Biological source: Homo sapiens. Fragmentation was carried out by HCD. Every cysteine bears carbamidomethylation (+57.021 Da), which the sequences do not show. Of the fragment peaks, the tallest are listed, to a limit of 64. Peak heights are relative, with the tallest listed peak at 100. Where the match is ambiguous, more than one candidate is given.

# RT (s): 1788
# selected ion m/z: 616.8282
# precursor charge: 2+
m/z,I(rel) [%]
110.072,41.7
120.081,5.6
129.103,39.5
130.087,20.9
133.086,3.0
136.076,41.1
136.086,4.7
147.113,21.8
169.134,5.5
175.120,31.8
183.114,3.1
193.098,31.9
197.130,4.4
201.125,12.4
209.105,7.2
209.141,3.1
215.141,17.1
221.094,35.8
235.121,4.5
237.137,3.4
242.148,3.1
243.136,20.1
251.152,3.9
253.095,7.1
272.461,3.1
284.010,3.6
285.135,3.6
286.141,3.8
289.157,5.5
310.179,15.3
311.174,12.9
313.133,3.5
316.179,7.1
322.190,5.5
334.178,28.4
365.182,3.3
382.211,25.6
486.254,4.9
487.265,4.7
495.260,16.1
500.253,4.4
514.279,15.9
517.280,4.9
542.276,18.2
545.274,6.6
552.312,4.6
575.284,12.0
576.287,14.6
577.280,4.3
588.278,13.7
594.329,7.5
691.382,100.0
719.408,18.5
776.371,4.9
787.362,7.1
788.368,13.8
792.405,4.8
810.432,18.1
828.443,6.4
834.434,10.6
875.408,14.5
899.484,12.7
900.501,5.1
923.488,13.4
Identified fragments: {"y6": 691.382, "immonium H": 110.072, "immonium Y": 136.076, "y1-H2O": 129.103, "b2": 221.094, "a2": 193.098, "b3": 334.178, "internal PVNA": 382.211, "y1": 147.113, "y1-NH3": 130.087, "b5": 542.276, "y4": 495.260, "a5": 514.279, "y2": 310.179, "b9": 923.488, "internal PVN": 311.174, "y8": 899.484, "b8-H2O": 834.434, "y5": 594.329, "internal AH": 209.105, "internal PVNAY": 545.274, "y7": 828.443, "y5-NH3^2": 289.157, "internal PV-CO": 169.134, "internal LAH": 322.190, "internal HP": 235.121, "internal PV": 197.130}
Best hit: GYLAHPVNAYK
Estimated confidence: 0.99
Alternative assignments: n/a
Mods: none
Precursor mass error: +5.6 ppm
Share of listed intensity explained: 65%
Backbone bonds with an ion: 8 of 10
Protein match: Prolyl 4-hydroxylase subunit alpha-2 (P4HA2, O15460)